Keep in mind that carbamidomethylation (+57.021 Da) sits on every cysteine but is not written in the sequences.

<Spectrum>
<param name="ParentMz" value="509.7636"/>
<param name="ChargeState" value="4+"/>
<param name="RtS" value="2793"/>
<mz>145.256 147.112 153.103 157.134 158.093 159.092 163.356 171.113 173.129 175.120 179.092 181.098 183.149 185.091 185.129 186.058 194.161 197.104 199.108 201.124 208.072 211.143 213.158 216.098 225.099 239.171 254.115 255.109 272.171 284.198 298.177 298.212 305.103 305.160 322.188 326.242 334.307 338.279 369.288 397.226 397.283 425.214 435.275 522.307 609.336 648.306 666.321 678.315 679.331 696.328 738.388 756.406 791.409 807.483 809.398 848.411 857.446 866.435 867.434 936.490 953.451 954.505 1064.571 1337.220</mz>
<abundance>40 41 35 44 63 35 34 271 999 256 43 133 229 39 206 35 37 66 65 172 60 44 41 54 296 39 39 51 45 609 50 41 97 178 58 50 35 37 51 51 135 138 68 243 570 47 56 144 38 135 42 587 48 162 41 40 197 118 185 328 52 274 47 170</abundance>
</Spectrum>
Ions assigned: y1-NH3 158.093 | int. LG 171.113 | a2 173.129 | y1 175.120 | int. PT-H2O 181.098 | int. PS 185.091 | int. SH-CO 197.104 | int. PT 199.108 | b2 201.124 | int. SQ 216.098 | int. SH 225.099 | y2-NH3 305.160 | y2 322.188 | b4 425.214 | y3 435.275 | y4 522.307 | y5 609.336 | b7-H2O 678.315 | b7 696.328 | y6-H2O 738.388 | y6 756.406 | b8-H2O 791.409 | y7 857.446 | b9 866.435 | b9 iso1 867.434 | y8-H2O 936.490 | y8 954.505
Call: SLSHPSSLGSQPTFSSLFR picked at isotope +1
Assignment confidence: confident
Lower-ranked matches: nothing close
Chemical formula: C90H139N25O29
Backbone bonds with an ion: 12 of 18
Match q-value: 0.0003
Taxon: Sordaria macrospora
Stretches of unproven order: S1-L2, S3-H4, P5-S7, L8-G9, S10-Q11

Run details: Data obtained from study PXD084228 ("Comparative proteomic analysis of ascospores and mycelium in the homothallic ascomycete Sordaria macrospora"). Material from Sordaria macrospora was analysed. Experimental condition: genotype: wild type; medium: SWG medium. Peptides were generated by digestion with trypsin. Fragment spectra were generated by HCD and measured on Q Exactive HF.